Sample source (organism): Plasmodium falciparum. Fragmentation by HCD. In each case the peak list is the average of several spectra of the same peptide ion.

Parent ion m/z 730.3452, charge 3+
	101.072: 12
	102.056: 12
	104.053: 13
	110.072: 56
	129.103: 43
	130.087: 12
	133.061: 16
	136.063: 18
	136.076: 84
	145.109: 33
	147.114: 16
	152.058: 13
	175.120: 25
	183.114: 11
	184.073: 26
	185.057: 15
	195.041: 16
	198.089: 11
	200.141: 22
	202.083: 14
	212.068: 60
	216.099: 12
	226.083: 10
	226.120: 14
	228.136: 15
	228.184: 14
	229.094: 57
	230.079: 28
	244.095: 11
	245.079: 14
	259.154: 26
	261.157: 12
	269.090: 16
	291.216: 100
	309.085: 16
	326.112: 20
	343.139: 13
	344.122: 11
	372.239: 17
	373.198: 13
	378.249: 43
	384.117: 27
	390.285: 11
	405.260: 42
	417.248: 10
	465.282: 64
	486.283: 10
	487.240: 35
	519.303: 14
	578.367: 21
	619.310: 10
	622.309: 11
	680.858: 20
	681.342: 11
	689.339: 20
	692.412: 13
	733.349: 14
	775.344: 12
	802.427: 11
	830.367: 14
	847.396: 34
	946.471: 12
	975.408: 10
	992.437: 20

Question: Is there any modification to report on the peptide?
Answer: Yes, this peptide carries an iTRAQ 4-plex tag on the N-terminus and an iTRAQ 4-plex tag on K16.

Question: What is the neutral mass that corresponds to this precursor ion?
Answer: Taking the proton mass 1.00728 off the m/z and then multiplying by 3 gives 2188.014 Da.

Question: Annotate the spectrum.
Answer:
y1 291.216
y2 378.249
y3 465.282
y4 578.367
y5 692.412
b1 259.154
b2 373.198
b3 487.240
b7 992.437
b7-NH3 975.408
int. NNN 343.139
immonium Y 136.076
whole tag 145.109

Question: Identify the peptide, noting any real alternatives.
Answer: [iTRAQ4plex]-NNNYNNNYNNNNLSSK[iTRAQ4plex]
Match confidence: confident, 99%

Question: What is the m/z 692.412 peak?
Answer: m/z 692.412 is labelled y5, which refers to the last 5 residues (NLSSK), charge 1+.

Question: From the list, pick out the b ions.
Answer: b1, b2, b3 and b7.

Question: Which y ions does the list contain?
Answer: y1, y2, y3, y4 and y5.